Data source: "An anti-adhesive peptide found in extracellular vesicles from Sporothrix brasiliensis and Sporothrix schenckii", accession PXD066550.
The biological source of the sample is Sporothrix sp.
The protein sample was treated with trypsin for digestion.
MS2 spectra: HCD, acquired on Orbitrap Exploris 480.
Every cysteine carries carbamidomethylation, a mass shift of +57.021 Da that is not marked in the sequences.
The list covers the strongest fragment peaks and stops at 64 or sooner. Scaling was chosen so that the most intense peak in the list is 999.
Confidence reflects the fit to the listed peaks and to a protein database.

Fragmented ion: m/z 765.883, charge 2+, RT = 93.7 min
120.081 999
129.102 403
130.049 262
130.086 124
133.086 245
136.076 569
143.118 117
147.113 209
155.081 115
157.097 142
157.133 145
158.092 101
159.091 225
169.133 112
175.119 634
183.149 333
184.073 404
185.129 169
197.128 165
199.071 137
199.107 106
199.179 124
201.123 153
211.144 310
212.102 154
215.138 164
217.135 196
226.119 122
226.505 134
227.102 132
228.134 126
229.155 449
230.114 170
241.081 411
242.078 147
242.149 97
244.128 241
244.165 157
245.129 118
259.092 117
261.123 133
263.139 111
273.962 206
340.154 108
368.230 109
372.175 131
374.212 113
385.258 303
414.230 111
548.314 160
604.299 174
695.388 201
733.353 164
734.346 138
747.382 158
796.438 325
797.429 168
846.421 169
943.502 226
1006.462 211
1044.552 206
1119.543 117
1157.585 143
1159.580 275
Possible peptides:
1) [+42.0106]-SELDTFTFYPLR (90%)
Molecular formula: C72H103N15O22 | Monoisotopic mass: 1529.7402 Da | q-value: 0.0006 | Neutral mass: 1529.751 Da | Residues the ladder does not order: P10-L11
Interpreted peaks: imm(F) at 120.081, b1 at 130.049, imm(Y) at 136.076, y1-NH3 at 158.092, y1 at 175.119, b2-H2O at 241.081, b2 at 259.092, y3-NH3 at 368.230, b3 at 372.175, y3 at 385.258, y4 at 548.314, y5 at 695.388, y6 at 796.438, y7 at 943.502, y8 at 1044.552, y9 at 1159.580